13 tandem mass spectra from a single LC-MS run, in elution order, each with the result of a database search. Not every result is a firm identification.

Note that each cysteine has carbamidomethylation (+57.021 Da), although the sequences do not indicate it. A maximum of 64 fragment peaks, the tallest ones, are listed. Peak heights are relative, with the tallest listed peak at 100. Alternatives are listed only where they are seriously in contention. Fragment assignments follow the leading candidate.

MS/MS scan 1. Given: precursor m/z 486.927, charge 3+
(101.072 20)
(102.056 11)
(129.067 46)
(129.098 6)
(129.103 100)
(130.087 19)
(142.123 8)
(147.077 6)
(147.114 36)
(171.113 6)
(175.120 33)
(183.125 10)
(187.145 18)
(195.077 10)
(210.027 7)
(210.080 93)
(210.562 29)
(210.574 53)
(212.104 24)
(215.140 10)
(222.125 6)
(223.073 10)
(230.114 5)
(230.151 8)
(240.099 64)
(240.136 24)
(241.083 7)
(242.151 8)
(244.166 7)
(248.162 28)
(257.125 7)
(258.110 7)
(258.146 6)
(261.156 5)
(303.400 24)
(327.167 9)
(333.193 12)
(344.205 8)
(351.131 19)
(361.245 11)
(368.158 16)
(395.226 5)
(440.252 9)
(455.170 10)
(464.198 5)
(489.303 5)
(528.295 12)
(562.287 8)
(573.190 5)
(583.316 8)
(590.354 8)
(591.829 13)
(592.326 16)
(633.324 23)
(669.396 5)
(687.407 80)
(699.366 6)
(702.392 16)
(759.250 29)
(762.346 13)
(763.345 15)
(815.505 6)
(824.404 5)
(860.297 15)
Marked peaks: y(1) = 147.114, y(2) = 248.162, y(3) = 361.245, y(4) = 489.303, y(5) = 590.354, y(6) = 687.407, y(6)^2 = 344.205, y(7) = 815.505, b(2) = 258.110, y(1)-18 = 129.103, y(1)-17 = 130.087, y(2)-18 = 230.151, y(6)-18 = 669.396, y(9)-17^2 = 528.295, y(10)-18^2 = 591.829, y(10)-17^2 = 592.326, b(2)-18 = 240.099, b(2)-17 = 241.083, b(3)-18 = 368.158, a(1) = 102.056, a(2) = 230.114, int(PTQ) = 327.167, int(PTQI) = 440.252, imm Q = 101.072
ID: EQQQEKPTQITK at M+1 (secure, 99%)
Intensity explained: 44%

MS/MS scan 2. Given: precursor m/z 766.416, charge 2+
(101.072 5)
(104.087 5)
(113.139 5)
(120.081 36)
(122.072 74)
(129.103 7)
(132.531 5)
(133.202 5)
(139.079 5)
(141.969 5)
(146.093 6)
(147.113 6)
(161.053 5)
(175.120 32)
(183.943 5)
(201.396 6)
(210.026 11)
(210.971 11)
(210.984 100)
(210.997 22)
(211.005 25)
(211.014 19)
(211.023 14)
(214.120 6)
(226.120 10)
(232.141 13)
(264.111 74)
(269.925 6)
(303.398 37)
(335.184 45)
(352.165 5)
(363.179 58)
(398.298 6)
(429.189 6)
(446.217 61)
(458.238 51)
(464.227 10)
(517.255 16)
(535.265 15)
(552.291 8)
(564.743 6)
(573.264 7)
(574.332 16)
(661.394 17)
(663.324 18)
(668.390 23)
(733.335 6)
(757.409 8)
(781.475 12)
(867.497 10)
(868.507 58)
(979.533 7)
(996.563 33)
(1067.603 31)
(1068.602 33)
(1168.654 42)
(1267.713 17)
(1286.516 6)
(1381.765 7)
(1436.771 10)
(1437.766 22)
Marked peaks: y(1) = 175.120, y(2) = 232.141, y(3) = 363.179, y(4) = 464.227, b(10) = 1067.603, b(11) = 1168.654, y(4)-18 = 446.217, p-17^2 = 757.409, b(10) iso1 = 1068.602
ID: TRRADVTPGLTMGR at M+1 (uncertain, 45%)

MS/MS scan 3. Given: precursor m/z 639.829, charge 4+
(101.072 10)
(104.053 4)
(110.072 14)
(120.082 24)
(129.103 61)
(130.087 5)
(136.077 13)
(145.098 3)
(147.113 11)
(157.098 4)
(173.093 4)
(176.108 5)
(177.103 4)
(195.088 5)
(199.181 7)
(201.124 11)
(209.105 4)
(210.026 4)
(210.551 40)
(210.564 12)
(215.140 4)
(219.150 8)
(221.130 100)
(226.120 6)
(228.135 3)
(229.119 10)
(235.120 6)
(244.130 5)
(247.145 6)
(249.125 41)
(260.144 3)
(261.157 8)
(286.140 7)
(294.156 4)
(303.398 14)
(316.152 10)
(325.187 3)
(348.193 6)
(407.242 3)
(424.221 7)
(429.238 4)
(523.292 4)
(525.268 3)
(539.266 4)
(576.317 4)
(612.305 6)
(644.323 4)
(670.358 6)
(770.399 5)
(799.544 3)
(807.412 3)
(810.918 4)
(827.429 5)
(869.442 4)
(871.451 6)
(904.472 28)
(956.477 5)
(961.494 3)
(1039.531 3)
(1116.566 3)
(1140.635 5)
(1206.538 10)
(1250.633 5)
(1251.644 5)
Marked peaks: y(1) = 147.113, y(2) = 261.157, y(3) = 424.221, y(4) = 523.292, y(5) = 670.358, y(6) = 807.412, y(7) = 904.472, y(10) = 1250.633, y(14)^2 = 810.918, b(2) = 249.125, b(3) = 348.193, y(1)-18 = 129.103, y(1)-17 = 130.087, y(2)-17 = 244.130, a(2) = 221.130, int(GV) = 157.098, int(VE-28) = 201.124, int(FV-28) = 219.150, int(VE) = 229.119, int(PH) = 235.120, int(FV) = 247.145, int(MK) = 260.144, int(VEG) = 286.140, int(PHFVY) = 644.323, imm M = 104.053, imm H = 110.072, imm F = 120.082, imm Y = 136.077, y(10) iso1 = 1251.644
ID: TFVEGVGDKGDVVSMKPHFVYNK at M+3 (secure, 99%)
Intensity explained: 65%
Taxon: Drosophila melanogaster

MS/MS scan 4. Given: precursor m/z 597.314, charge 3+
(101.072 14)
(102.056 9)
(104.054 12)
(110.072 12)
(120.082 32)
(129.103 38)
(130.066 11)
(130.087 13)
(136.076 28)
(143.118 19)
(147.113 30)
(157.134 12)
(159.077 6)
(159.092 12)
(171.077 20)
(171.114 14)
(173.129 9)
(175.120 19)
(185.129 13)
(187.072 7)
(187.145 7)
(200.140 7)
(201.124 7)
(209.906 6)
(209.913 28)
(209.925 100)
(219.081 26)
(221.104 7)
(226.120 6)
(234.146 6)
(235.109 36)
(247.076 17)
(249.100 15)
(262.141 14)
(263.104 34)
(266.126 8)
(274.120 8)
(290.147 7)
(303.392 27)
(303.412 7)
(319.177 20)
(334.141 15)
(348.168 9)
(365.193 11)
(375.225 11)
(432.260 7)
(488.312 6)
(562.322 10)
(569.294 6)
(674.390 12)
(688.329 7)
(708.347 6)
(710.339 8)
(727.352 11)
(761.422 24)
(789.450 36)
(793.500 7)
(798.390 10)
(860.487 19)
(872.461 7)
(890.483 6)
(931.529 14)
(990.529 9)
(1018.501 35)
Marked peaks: y(1) = 147.113, y(2) = 262.141, y(3) = 375.225, y(4) = 488.312, y(5) = 674.390, y(6) = 761.422, y(8) = 990.529, b(2) = 266.126, b(3) = 365.193, b(6) = 727.352, b(7) = 798.390, y(1)-18 = 129.103, y(1)-17 = 130.087, y(7)-17 = 872.461, b(2)-17 = 249.100, b(3)-17 = 348.168, a(1) = 101.072, imm H = 110.072, imm F = 120.082, imm W = 159.092
ID: QHVFTNATQSWLLDK at M+2 (secure, 99%)
Intensity explained: 29%
Taxon: Drosophila melanogaster

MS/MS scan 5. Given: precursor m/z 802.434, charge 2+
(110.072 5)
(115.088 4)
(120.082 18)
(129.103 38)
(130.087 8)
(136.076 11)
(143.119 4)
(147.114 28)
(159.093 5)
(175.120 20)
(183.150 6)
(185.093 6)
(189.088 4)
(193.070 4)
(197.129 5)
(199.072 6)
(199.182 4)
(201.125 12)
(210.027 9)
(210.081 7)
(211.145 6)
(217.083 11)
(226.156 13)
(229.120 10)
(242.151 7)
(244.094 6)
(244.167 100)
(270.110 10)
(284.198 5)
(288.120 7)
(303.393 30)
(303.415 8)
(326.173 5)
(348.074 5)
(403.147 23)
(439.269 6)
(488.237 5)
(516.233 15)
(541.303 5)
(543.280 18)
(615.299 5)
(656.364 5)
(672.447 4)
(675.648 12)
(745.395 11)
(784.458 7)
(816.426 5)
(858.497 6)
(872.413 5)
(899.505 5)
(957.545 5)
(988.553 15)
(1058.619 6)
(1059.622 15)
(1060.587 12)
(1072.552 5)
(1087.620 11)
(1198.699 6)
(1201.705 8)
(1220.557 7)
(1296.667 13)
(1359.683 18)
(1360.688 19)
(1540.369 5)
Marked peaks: y(1) = 147.114, y(2) = 244.167, y(5) = 543.280, y(6) = 656.364, y(7) = 784.458, y(9) = 988.553, y(10) = 1087.620, b(2) = 217.083, b(3) = 288.120, b(4) = 403.147, b(5) = 516.233, b(6) = 615.299, b(13) = 1359.683, y(1)-18 = 129.103, y(1)-17 = 130.087, y(2)-18 = 226.156, b(2)-18 = 199.072, b(3)-18 = 270.110, a(2) = 189.088, a(5) = 488.237, int(LP-28) = 183.150, int(PS) = 185.093, int(DL-28) = 201.125, int(LP) = 211.145, int(DL) = 229.120, imm F = 120.082, b(13) iso1 = 1360.688
ID: DTADLVGFKLPSDPK at M+1 (probable, 90%)
Intensity explained: 60%

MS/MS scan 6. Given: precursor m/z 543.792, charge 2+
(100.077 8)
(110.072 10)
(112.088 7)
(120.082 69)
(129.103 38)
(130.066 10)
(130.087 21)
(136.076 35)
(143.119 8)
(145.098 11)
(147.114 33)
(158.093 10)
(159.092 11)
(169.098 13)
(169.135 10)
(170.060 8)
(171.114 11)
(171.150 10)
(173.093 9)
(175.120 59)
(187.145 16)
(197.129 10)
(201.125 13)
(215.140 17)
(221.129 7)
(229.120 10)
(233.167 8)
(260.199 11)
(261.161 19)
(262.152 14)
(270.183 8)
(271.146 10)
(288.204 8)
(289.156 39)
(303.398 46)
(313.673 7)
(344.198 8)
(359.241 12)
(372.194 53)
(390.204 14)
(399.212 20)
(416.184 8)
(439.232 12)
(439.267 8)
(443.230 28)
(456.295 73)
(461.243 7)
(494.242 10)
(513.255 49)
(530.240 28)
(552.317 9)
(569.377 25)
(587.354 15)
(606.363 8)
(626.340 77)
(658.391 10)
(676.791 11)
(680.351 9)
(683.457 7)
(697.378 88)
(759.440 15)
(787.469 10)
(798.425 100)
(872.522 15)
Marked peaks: y(1) = 175.120, y(2) = 262.152, y(3) = 399.212, y(4) = 513.255, y(5) = 626.340, y(5)^2 = 313.673, y(6) = 697.378, y(7) = 798.425, b(2) = 289.156, b(3) = 390.204, b(4) = 461.243, y(1)-17 = 158.093, y(6)-17 = 680.351, b(2)-18 = 271.146, b(3)-18 = 372.194, b(4)-18 = 443.230, a(2) = 261.161, int(TA-28) = 145.098, int(TA) = 173.093, int(LT-28) = 187.145, int(LT-18) = 197.129, int(LT) = 215.140, imm H = 110.072, imm R-17 = 112.088, imm F = 120.082
ID: [Formyl]-FLTALNHSR (probable, 85%)
Intensity explained: 55%
Taxon: Drosophila melanogaster

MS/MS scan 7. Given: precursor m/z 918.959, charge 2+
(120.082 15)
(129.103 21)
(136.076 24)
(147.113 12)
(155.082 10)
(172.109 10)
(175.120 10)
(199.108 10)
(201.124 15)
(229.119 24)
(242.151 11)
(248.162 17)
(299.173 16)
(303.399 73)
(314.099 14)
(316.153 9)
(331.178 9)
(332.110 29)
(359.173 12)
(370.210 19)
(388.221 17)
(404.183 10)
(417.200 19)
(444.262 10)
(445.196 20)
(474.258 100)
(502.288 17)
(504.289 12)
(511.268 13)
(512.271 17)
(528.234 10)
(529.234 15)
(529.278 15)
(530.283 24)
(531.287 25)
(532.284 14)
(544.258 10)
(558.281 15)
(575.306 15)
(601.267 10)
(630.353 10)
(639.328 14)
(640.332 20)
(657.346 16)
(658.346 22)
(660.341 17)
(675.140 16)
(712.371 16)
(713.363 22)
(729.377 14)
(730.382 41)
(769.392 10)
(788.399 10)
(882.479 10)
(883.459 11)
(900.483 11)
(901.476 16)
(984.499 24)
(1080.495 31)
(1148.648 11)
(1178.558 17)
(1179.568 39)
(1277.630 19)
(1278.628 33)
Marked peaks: y(1) = 147.113, y(2) = 248.162, y(4) = 474.258, y(5) = 575.306, y(10) = 1178.558, y(11) = 1277.630, b(3) = 332.110, b(4) = 445.196, b(5) = 558.281, b(6) = 657.346, y(1)-18 = 129.103, b(3)-18 = 314.099, a(4) = 417.200, a(5) = 530.283, int(SDL) = 316.153, a(5) iso1 = 531.287, b(6) iso1 = 658.346, y(10) iso1 = 1179.568, y(11) iso1 = 1278.628
ID: ESDLIVVCCALTPETK at M+2 (secure, 99%)
Intensity explained: 39%

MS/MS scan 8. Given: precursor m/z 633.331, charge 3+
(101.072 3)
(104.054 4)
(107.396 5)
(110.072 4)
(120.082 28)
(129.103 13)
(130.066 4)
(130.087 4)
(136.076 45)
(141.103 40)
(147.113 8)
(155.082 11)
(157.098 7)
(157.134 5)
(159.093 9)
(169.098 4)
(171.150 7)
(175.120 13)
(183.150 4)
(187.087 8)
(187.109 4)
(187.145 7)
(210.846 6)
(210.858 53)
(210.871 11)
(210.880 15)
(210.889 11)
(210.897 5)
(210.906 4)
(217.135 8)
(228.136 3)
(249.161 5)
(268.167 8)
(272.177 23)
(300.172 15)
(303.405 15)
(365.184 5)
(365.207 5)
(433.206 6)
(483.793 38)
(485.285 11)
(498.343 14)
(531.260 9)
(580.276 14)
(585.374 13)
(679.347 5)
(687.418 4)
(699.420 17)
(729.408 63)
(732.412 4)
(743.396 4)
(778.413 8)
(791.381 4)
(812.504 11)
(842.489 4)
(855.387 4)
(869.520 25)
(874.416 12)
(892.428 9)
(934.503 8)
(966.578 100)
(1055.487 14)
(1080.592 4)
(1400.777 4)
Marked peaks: y(1) = 175.120, y(5) = 485.285, y(7) = 729.408, y(7)^2 = 365.207, y(8) = 842.489, b(5) = 531.260, b(7) = 791.381, b(8) = 892.428, b(9) = 1055.487, b(2)-17 = 169.098, b(8)-18 = 874.416, imm M = 104.054, imm F = 120.082, imm Y = 136.076
ID: KGDMVPYTYLPFGVGPR at M+1 (secure, 99%)
Intensity explained: 27%
Taxon: Drosophila melanogaster

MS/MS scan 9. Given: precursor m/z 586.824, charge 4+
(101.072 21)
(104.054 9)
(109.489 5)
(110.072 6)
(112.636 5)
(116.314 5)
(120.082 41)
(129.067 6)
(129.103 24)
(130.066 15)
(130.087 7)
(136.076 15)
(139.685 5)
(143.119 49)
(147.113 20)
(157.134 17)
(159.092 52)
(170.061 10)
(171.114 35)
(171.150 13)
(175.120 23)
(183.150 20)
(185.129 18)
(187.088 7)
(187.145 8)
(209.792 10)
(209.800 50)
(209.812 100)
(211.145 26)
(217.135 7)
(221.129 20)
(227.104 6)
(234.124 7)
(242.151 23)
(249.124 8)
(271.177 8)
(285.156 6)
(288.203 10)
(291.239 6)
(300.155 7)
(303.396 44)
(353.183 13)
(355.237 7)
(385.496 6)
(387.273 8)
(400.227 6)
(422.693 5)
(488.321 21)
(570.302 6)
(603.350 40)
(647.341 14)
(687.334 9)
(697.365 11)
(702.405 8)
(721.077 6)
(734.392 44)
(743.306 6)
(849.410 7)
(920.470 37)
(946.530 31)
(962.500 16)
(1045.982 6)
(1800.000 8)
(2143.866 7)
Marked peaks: y(1) = 175.120, y(2) = 288.203, y(3) = 387.273, y(4) = 488.321, y(5) = 603.350, y(6) = 734.392, y(7) = 920.470, b(2) = 171.114, b(3) = 242.151, b(4) = 355.237, y(2)-17 = 271.177, a(2) = 143.119, imm M = 104.054, imm W = 159.092
ID: AVAIASLKVPEANSAWMDTVIR at M+2 (probable, 90%)
Intensity explained: 33%

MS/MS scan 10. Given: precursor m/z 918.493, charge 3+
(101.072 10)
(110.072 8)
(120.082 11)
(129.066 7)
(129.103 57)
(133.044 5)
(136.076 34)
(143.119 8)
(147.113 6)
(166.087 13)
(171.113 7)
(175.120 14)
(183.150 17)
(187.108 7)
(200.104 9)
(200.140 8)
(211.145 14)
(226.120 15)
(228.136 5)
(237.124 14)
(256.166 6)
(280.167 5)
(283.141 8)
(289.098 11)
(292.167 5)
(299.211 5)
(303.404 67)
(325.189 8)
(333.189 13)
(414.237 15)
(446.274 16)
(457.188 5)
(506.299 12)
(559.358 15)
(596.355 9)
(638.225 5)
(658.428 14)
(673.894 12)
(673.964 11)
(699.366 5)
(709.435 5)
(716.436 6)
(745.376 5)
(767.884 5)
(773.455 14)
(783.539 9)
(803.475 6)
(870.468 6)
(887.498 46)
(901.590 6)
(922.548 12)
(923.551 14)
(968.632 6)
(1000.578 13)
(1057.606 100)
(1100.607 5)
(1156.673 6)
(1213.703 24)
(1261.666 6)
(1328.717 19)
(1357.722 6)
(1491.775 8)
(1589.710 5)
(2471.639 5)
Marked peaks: y(1) = 175.120, y(3) = 333.189, y(4) = 446.274, y(5) = 559.358, y(6) = 658.428, y(7) = 773.455, y(8) = 887.498, y(9) = 1000.578, y(10) = 1057.606, y(11) = 1156.673, y(12) = 1213.703, y(13) = 1328.717, y(14) = 1491.775, b(4) = 506.299, b(6) = 716.436, b(7) = 803.475, b(12) = 1261.666, y(8)-17 = 870.468, a(2) = 237.124, int(GA-28) = 101.072, int(GA) = 129.066, int(GI-28) = 143.119, int(GI) = 171.113, int(LP-28) = 183.150, int(SV) = 187.108, int(GAA) = 200.104, int(IN-28) = 200.140, int(LP) = 211.145, int(IN) = 228.136, int(CGA) = 289.098, int(YK) = 292.167, imm C(cam) = 133.044, imm Y = 136.076
ID: TYKLPLSVCGAAYDGVGINDVILSAR at M+1 (secure, 99%)
Intensity explained: 58%
Taxon: Drosophila melanogaster

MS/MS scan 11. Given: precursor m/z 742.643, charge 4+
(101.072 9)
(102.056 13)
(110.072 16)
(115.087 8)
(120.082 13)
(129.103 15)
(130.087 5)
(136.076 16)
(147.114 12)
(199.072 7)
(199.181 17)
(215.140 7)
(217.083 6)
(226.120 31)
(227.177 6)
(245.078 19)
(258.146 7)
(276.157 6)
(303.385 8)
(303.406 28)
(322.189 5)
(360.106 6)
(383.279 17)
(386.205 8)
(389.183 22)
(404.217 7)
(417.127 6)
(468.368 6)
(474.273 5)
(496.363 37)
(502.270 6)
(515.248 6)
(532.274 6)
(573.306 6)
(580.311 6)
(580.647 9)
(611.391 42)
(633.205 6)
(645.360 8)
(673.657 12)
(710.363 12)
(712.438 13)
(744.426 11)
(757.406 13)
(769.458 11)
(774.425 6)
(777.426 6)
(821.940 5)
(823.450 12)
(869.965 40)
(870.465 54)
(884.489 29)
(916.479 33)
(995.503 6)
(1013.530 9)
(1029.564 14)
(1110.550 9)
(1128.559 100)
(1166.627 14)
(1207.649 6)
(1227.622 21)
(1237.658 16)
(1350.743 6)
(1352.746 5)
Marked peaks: y(1) = 147.114, y(2) = 276.157, y(3) = 404.217, y(4) = 532.274, y(5) = 645.360, y(6) = 744.426, y(8) = 916.479, y(9) = 1029.564, y(10) = 1166.627, y(11) = 1237.658, y(12) = 1350.743, y(13)^2 = 757.406, y(15)^2 = 869.965, y(15)^3 = 580.311, b(3) = 383.279, b(4) = 496.363, b(5) = 611.391, b(6) = 712.438, b(7) = 769.458, b(8) = 884.489, b(9) = 1013.530, b(10) = 1128.559, b(11) = 1227.622, y(1)-18 = 129.103, y(1)-17 = 130.087, y(2)-18 = 258.146, y(3)-18 = 386.205, y(4)-17 = 515.248, b(10)-18 = 1110.550, a(4) = 468.368, int(DT-18) = 199.072, int(IL-28) = 199.181, int(DT) = 217.083, int(PQ) = 226.120, int(IL) = 227.177, int(DE) = 245.078, int(IAH) = 322.189, int(DED) = 360.106, int(PQY) = 389.183, int(GDED) = 417.127, int(PQYI) = 502.270, int(PQYIA) = 573.306, int(PQYIAH) = 710.363, imm Q = 101.072, imm E = 102.056, imm H = 110.072, imm Y = 136.076, y(15)^3 iso1 = 580.647, y(15)^2 iso1 = 870.465
ID: RILIDTGDEDVPQYIAHLGDVLQQEK at M+2 (secure, 99%)
Intensity explained: 86%
Taxon: Drosophila melanogaster

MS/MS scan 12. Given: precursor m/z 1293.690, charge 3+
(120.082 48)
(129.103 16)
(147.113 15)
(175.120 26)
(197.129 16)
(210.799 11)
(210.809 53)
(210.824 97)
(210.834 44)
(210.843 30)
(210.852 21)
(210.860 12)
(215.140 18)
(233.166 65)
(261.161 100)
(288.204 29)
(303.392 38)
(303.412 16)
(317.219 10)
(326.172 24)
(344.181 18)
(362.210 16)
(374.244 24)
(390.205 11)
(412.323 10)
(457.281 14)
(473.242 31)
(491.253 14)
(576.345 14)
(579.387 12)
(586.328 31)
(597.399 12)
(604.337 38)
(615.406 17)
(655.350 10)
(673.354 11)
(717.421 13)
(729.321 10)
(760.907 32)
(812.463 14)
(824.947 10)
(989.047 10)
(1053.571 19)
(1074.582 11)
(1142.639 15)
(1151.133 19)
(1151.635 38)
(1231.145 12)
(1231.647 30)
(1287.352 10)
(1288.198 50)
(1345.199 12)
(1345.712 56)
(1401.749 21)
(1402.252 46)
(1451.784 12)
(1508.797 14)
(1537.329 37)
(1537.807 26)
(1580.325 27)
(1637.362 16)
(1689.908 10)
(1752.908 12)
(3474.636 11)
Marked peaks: y(1) = 175.120, y(2) = 288.204, y(12)^2 = 760.907, y(13)^2 = 824.947, y(18)^2 = 1053.571, y(20)^2 = 1151.635, y(21)^2 = 1231.647, y(22)^2 = 1288.198, y(23)^2 = 1345.712, y(24)^2 = 1402.252, y(25)^2 = 1451.784, y(26)^2 = 1508.797, y(27)^2 = 1537.329, y(29)^2 = 1637.362, b(2) = 261.161, b(3) = 374.244, b(5) = 604.337, b(6) = 717.421, b(10) = 1074.582, y(20)-18^2 = 1142.639, b(4)-18 = 457.281, b(5)-18 = 586.328, b(29)-18^2 = 1580.325, a(2) = 233.166, a(5) = 576.345, p-17^3 = 1287.352, int(PV) = 197.129, int(LT) = 215.140, int(LTE-18) = 326.172, int(LTE) = 344.181, int(FLT) = 362.210, int(FLTE) = 491.253, imm F = 120.082
ID: LFLTELSGNVIDLCPVGALTN[Deamidated]KPYSFVARPWEIR at M+2 (probable, 90%)
Intensity explained: 60%

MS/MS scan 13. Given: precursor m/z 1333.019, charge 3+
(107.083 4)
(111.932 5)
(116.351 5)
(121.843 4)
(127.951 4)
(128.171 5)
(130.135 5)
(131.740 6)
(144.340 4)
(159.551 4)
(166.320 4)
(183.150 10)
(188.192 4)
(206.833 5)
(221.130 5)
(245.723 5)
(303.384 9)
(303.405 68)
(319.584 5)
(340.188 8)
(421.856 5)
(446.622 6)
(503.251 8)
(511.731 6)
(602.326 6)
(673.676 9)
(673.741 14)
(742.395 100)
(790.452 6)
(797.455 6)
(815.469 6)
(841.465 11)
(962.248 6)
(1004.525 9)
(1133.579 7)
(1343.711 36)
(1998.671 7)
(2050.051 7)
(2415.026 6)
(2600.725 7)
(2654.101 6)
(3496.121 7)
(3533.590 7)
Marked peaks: y(6) = 742.395, y(7) = 841.465, y(8) = 1004.525, y(9) = 1133.579, y(11) = 1343.711, b(8) = 815.469, b(8)-18 = 797.455, int(ELP) = 340.188, int(PIEY) = 503.251
ID: SIGPLTFVFTGSGNVSQGAQEVFSELPIEYVPPEMLR at M+1 (uncertain, 55%)

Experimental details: Material from Drosophila melanogaster was analysed. Proteolytic enzyme: trypsin. Dissociation method: HCD.